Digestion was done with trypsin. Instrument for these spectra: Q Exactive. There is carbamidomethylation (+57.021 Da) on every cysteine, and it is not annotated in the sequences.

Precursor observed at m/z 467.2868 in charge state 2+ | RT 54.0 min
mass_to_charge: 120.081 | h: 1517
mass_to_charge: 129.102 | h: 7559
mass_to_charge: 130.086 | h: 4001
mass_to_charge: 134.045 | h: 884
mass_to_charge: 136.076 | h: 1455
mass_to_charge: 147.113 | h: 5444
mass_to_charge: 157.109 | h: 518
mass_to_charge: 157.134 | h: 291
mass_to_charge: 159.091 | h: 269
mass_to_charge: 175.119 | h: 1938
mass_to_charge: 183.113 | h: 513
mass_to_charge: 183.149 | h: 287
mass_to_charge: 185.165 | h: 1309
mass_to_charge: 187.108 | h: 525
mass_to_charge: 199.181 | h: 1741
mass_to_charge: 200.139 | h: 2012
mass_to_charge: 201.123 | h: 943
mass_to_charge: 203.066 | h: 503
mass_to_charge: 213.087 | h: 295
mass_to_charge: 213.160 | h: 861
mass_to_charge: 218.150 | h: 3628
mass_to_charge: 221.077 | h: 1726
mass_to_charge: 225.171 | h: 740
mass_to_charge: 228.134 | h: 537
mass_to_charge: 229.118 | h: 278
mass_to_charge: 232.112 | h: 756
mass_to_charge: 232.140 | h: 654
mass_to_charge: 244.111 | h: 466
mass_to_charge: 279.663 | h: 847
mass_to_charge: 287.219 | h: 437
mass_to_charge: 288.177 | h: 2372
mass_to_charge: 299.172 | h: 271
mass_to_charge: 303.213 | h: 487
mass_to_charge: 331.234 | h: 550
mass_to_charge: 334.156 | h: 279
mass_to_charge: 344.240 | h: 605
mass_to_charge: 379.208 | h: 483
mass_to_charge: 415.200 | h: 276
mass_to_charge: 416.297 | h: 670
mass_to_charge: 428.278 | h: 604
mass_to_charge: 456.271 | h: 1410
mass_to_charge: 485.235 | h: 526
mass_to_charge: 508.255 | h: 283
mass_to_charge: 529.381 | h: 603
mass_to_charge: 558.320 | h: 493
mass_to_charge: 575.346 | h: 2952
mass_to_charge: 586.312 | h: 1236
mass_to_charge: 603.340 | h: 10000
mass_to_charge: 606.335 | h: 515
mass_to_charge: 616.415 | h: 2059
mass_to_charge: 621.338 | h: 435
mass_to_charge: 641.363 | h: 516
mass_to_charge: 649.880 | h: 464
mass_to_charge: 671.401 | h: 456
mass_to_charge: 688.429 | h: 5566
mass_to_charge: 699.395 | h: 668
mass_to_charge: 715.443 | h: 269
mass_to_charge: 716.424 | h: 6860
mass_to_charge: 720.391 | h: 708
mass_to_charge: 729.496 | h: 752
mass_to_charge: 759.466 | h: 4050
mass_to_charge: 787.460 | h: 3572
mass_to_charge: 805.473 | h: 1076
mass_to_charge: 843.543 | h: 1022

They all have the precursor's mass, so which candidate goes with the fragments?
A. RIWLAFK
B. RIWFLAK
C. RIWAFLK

B, sequence RIWFLAK.

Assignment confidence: 0.98
Peaks accounted for:
F immonium 120.081
y1-H2O 129.102
y1-NH3 130.086
y1 147.113
W immonium 159.091
y2-H2O 200.139
y2-NH3 201.123
y2 218.150
y3 331.234
int. WF 334.156
a3 428.278
b3 456.271
a4 575.346
b4-NH3 586.312
b4 603.340
a5 688.429
b5-NH3 699.395
b5 716.424
a6 759.466
b6 787.460